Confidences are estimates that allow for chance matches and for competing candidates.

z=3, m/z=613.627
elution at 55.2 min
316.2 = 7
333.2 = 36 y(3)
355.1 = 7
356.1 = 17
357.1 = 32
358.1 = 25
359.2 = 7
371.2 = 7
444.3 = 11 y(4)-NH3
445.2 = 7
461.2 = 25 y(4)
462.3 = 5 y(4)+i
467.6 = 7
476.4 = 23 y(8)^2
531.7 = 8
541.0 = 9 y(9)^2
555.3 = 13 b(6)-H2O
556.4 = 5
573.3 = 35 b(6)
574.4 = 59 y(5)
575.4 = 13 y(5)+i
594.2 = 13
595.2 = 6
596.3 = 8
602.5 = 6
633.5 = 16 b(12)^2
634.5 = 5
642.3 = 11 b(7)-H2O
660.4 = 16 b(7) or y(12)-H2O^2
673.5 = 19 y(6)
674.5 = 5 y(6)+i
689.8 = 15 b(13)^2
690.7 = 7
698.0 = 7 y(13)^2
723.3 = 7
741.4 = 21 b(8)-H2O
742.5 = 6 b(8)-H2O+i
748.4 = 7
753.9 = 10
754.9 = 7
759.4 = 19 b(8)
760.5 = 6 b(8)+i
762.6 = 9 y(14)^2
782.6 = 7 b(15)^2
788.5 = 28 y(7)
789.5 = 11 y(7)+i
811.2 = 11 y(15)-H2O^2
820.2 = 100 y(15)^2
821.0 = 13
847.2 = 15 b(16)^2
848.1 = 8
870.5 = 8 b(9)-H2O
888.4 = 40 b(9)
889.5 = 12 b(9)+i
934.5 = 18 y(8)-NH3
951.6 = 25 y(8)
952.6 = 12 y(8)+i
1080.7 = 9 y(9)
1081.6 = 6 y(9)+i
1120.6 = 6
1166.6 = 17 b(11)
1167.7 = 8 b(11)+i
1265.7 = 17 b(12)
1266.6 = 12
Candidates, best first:
* SLDEGASVEYDVIQGEK: 99%
Modifications: none
Elemental formula: C78H123N19O32
Intensity explained: 75%
Backbone bonds with an ion: 13 of 16
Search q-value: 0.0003
From protein: Cold shock protein (Beta-ribbon, CspA family) (SAMN02745229_03043, A0A1M6AVD0)
Position in protein: 40-56
Precursor neutral mass: 1837.859 Da

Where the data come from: Digestion: trypsin. MS2 fragmentation method: CID. Expect fragment mass errors of up to 0.5 m/z.